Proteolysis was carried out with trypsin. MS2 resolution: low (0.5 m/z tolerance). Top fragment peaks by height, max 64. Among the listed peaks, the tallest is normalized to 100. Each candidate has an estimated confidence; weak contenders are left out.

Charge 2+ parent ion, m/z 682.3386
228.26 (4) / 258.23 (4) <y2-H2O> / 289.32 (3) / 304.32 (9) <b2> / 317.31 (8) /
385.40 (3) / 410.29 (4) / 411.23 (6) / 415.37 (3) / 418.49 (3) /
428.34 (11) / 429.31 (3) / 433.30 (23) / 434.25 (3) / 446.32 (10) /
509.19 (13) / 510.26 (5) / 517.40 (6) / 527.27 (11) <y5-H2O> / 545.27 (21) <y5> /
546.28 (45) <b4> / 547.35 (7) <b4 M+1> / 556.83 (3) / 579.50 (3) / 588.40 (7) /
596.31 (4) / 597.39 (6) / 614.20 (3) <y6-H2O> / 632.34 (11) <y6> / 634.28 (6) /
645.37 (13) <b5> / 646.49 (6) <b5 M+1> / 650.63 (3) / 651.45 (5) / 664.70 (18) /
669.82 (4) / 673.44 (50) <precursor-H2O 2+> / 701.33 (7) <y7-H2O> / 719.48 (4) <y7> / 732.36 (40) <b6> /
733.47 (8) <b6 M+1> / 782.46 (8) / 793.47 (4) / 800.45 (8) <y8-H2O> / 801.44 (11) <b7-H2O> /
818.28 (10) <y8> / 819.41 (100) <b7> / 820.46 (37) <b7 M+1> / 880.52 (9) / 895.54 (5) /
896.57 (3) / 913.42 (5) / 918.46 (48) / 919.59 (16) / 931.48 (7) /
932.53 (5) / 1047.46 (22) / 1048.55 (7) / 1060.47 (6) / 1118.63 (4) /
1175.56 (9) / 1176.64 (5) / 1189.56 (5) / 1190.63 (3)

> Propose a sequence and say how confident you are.
RFQNVSSPGDTR
Reliability: 99%

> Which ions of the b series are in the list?
b2, b4, b5, b6 and b7.

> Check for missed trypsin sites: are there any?
1, C-terminal to R1.